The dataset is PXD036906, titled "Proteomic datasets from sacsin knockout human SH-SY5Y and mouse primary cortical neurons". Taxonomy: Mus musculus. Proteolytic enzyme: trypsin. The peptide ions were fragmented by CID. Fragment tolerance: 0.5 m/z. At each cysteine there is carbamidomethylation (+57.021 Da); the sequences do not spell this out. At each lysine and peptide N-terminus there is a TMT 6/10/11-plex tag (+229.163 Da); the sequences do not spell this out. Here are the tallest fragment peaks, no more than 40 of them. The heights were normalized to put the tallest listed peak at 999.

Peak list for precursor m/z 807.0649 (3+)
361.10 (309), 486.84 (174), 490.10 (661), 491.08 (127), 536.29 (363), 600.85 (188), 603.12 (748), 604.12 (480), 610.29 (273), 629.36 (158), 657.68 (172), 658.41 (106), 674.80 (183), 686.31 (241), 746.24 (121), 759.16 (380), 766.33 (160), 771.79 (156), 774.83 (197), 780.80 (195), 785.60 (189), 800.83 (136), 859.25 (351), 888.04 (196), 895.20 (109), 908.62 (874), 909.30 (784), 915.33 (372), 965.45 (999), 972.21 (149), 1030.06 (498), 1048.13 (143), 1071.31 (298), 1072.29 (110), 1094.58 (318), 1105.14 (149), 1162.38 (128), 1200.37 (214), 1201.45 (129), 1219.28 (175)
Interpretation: TCLPTLGVEGGGCEGVLEEGR (99%)
Mods: only the fixed ones | Calculated monoisotopic mass: 2418.1722 Da | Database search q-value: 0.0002 | Protein: Adhesion G protein-coupled receptor B1 (Adgrb1, Q3UHD1) | Residues: 287-307 | Neutral mass: 2418.173 Da | Residues whose order the peaks leave open: T1-L6, G20-R21
Annotation:
361.10 y3 +EGR
490.10 y4 +E
603.12 y5 +L
759.16 y7 +GV
888.04 y8 +E
1048.13 y9 +C
1105.14 y10 +G
1162.38 y11 +G
1219.28 y12 +G
610.29 y12++
674.80 y13++ +E
915.33 b6
972.21 b7 +G
1071.31 b8 +V
536.29 b8++
1200.37 b9 +E
629.36 b10++ +G
657.68 b11++ +G
686.31 b12++ +G
766.33 b13++ +C
859.25 b15++ +EG
909.30 b16++ +V
965.45 b17++ +L
1030.06 b18++ +E
1094.58 b19++ +E
1072.29 b8 M+1
1201.45 b9 M+1